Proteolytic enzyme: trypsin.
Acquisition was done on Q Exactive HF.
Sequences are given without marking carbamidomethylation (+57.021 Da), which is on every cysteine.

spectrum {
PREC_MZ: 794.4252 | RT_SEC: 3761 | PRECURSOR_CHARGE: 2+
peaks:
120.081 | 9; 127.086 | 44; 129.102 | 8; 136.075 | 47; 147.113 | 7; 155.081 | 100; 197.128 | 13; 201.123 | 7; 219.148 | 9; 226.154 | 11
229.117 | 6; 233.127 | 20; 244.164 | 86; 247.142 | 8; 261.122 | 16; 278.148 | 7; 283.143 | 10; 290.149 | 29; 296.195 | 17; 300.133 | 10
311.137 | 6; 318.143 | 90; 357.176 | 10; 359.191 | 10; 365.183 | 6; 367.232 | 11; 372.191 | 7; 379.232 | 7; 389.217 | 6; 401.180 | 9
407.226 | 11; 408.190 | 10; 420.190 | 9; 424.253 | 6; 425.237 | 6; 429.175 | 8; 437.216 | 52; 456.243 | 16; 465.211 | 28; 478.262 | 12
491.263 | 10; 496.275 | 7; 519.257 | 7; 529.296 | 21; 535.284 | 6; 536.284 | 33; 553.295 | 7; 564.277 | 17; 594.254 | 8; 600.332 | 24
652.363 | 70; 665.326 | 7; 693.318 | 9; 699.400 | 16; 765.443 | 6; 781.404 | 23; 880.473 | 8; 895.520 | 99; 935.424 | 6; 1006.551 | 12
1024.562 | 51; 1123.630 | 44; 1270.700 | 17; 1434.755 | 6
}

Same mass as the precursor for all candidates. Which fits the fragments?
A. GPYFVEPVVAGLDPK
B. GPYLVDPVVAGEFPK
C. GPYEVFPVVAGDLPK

A, peptide GPYFVEPVVAGLDPK. The number of matched b and y ions is 15 for A, 5 for B and 10 for C.

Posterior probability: 99%
Assignments: b2 at 155.081, y9 at 895.520, b3 at 318.143, y2 at 244.164, a4 at 437.216, y10 at 1024.562, imm(Y) at 136.075, y11 at 1123.630, a2 at 127.086, a5 at 536.284, a3 at 290.149, b4 at 465.211, y6 at 600.332, y5 at 529.296, int PY-CO at 233.127, int PVV at 296.195, y12 at 1270.700, b5 at 564.277, y7 at 699.400, int PY at 261.122, int PV at 197.128, y10-H2O at 1006.551, y2-H2O at 226.154, int PVVA at 367.232, int YF-CO at 283.143, b3-H2O at 300.133, int PYF at 408.190, y3 at 359.191, int AGLD at 357.176, imm(F) at 120.081, int FV-CO at 219.148, b6 at 693.318, int FV at 247.142, y1-H2O at 129.102, y1 at 147.113, a6 at 665.326, int VE-CO at 201.123, int YF at 311.137, int VEPV at 425.237, int VE at 229.117, int PVVAG at 424.253